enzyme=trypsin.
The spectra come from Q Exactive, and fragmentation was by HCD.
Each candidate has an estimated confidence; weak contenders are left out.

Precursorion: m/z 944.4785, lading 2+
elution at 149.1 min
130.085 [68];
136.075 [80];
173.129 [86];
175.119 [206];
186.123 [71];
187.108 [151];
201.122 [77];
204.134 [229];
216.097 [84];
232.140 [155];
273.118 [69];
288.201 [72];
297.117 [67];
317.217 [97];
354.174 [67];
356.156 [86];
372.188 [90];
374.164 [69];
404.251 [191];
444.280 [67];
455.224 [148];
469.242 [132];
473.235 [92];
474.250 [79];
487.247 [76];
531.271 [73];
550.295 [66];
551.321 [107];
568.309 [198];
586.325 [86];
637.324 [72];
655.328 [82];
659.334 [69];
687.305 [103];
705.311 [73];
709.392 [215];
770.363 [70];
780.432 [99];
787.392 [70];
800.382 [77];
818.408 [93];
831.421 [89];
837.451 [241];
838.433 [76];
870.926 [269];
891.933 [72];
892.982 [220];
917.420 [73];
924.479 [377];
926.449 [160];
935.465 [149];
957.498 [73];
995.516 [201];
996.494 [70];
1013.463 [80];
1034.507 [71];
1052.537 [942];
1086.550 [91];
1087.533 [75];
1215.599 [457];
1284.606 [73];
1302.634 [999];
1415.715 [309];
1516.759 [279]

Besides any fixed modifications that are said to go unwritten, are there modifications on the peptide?
No reportable modification.

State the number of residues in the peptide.
Its length is 20 residues.

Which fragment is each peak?
y14 1302.634 | y12 1052.537 | y13 1215.599 | y10 924.479 | y15 1415.715 | y16 1516.759 | y9 837.451 | y2 204.134 | y7 709.392 | y11 995.516 | b6-H2O 568.309 | y4 404.251 | y2-NH3 187.108 | precursor-H2O^2+ 935.465 | b5-H2O 455.224 | y5 551.321 | y8 780.432 | y3 317.217 | b8-H2O 818.408 | b5 473.235 | b4 372.188 | b6 586.325 | int. LS-CO 173.129 | int. SQ 216.097 | imm(Y) 136.075 | int. LS 201.122 | y2-H2O 186.123 | int. GSQ 273.118 | int. GSQT 374.164 | y1-NH3 130.085 | b4-H2O 354.174

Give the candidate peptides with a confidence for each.
  VGSQTLSYGASGAGTFSLGK (prob. 0.99)

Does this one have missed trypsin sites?
Zero missed sites.

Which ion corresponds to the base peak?
Peak at m/z 1302.634, assigned y14: the last 14 residues (SYGASGAGTFSLGK), charge 1+.

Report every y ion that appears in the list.
y2, y3, y4, y5, y7, y8, y9, y10, y11, y12, y13, y14, y15 and y16.

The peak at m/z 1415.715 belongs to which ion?
m/z 1415.715 is due to y15, that is, the last 15 residues (LSYGASGAGTFSLGK), charge 1+.